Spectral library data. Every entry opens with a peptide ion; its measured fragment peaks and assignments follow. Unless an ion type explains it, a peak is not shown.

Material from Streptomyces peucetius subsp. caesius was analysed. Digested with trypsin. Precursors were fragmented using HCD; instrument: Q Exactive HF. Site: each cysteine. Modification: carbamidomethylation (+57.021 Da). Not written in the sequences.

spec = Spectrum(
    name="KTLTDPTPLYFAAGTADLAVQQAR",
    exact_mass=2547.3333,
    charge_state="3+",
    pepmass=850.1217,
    mass=[175.119, 183.149, 199.107, 200.140, 211.144, 219.114, 228.134, 246.156, 283.143, 311.139, 314.134, 374.213, 444.282, 485.249, 502.275, 541.296, 559.310, 565.809, 601.341, 672.379, 674.854, 675.360, 739.404, 757.412, 785.465, 900.488, 967.549, 971.526, 1072.567, 1111.589, 1112.575, 1129.600, 1130.604, 1182.619, 1200.628, 1253.655, 1271.657, 1277.669, 1278.669, 1348.707, 1418.732, 1419.737],
    abundance=[38, 23, 27, 11, 19, 14, 20, 20, 17, 14, 12, 46, 14, 19, 59, 10, 24, 14, 76, 100, 10, 11, 26, 25, 65, 87, 57, 47, 38, 28, 17, 78, 91, 19, 45, 13, 16, 15, 17, 17, 10, 17],
    label=["y1", "internal-PL-CO", "internal-PT", "internal-VQ-CO", "internal-PL", "internal-FA", "internal-VQ", "y2", "internal-YF-CO", "internal-YF", "internal-TDP", "y3", "b4", "y4-NH3", "y4", "b5-H2O", "b5", "b10^2", "y5", "y6", "b12^2", "b12^2 isotope", "b7-H2O", "b7", "y7", "y8", "b9", "y9", "y10", "y11-H2O", "y11-NH3", "y11", "b10", "y12-H2O", "y12", "y13-H2O", "y13", "b11", "b11 isotope", "b12", "y14", "b13"]
)
How sure: almost certain

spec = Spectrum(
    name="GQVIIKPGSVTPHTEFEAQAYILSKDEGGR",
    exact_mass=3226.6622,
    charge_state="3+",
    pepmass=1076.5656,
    mass=[235.120, 242.186, 257.162, 285.156, 289.163, 326.244, 370.246, 381.214, 398.240, 418.205, 442.230, 483.331, 494.301, 511.326, 533.231, 661.327, 748.358, 861.444, 910.981, 974.527, 1066.007, 1074.520, 1080.638, 1137.590, 1208.628, 1286.630, 1295.127, 1319.657, 1336.691, 1350.172, 1359.173, 1407.723, 1415.720, 1416.217, 1536.768, 1683.834, 1913.941, 2148.050],
    abundance=[7, 10, 3, 100, 10, 3, 15, 3, 63, 30, 5, 12, 5, 20, 9, 5, 19, 20, 4, 16, 4, 13, 5, 19, 17, 9, 40, 4, 12, 4, 13, 17, 6, 12, 9, 11, 7, 10],
    label=["internal-PH", "internal-IK", "a3", "b3", "y3", "internal-VII", "a4", "b4-NH3", "b4", "y4", "internal-PGSVT", "a5", "b5-NH3", "b5", "y5", "y6", "y7", "y8", "b17^2", "y9", "y19-NH3^2", "y19^2", "b11", "y10", "y11", "y24-NH3^2", "y24^2", "y12-NH3", "y12", "y25-H2O^2", "y25^2", "y13", "y26^2", "y26^2 isotope", "y14", "y15", "y17", "y19"]
)
How sure: almost certain

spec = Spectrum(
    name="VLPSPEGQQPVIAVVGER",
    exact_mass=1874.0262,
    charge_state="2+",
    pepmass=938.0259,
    mass=[129.102, 157.097, 167.081, 175.119, 185.092, 185.165, 186.087, 199.108, 213.160, 227.102, 284.125, 361.183, 411.188, 412.183, 460.252, 468.209, 540.241, 559.322, 630.358, 730.891, 731.390, 739.902, 743.443, 783.412, 783.912, 822.936, 831.944, 842.504, 888.482, 1033.538, 1050.591, 1067.620, 1178.645, 1195.682, 1252.702, 1381.753, 1478.797, 1565.844, 1662.881],
    abundance=[4, 20, 11, 22, 32, 29, 4, 13, 15, 34, 19, 26, 17, 29, 22, 4, 31, 13, 34, 6, 17, 100, 22, 7, 8, 5, 41, 7, 5, 6, 9, 52, 4, 13, 43, 11, 43, 10, 20],
    label=["internal-VG-CO", "internal-VG", "internal-PS-H2O", "y1", "internal-PS", "a2", "internal-GQ", "internal-PE-CO", "b2", "internal-PE", "internal-PEG", "y3", "internal-PSPE", "internal-PEGQ", "y4", "internal-PSPEG", "internal-PEGQQ", "y5", "y6", "y14-H2O^2", "y14-NH3^2", "y14^2", "y7", "y15^2", "y15^2 isotope", "y16-H2O^2", "y16^2", "y8", "y17^2", "b10", "y10-NH3", "y10", "y11-NH3", "y11", "y12", "y13", "y14", "y15", "y16"]
)
How sure: almost certain

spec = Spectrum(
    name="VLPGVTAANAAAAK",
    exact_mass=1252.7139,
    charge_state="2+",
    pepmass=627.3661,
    mass=[129.103, 130.086, 147.113, 185.165, 200.139, 213.160, 218.150, 254.150, 289.186, 355.199, 360.222, 431.261, 497.272, 512.283, 521.289, 545.305, 616.343, 687.382, 788.425, 887.492, 944.518, 1041.567],
    abundance=[75, 20, 37, 50, 14, 17, 17, 63, 13, 13, 10, 11, 8, 8, 40, 16, 36, 34, 100, 24, 61, 28],
    label=["y1-H2O", "y1-NH3", "y1", "a2", "y2-H2O", "b2", "y2", "internal-PGV", "y3", "internal-PGVT", "y4", "y5", "internal-PGVTAA", "y12-H2O^2", "y12^2", "y6", "y7", "y8", "y9", "y10", "y11", "y12"]
)
How sure: almost certain

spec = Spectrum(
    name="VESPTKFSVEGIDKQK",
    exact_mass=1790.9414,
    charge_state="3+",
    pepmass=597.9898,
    mass=[129.103, 147.113, 201.123, 229.118, 257.161, 327.204, 403.264, 414.235, 518.293, 639.855, 688.401, 817.441, 837.934, 1003.537, 1150.612],
    abundance=[57, 16, 100, 61, 11, 23, 24, 13, 25, 11, 27, 18, 14, 25, 28],
    label=["y1-H2O", "y1", "a2", "b2", "y2-H2O", "internal-PTK", "y3", "internal-SPTK", "y4", "y11^2", "y6", "y7", "y15-H2O^2", "y9", "y10"]
)
How sure: almost certain

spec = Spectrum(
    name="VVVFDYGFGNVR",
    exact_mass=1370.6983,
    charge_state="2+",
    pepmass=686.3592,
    mass=[120.081, 136.075, 158.092, 171.149, 175.120, 199.145, 298.211, 649.342, 812.400, 927.425, 1074.488, 1173.566],
    abundance=[53, 16, 12, 43, 100, 54, 12, 18, 30, 27, 20, 20],
    label=["imm. F", "imm. Y", "y1-NH3", "a2", "y1", "b2", "b3", "y6", "y7", "y8", "y9", "y10"]
)
How sure: almost certain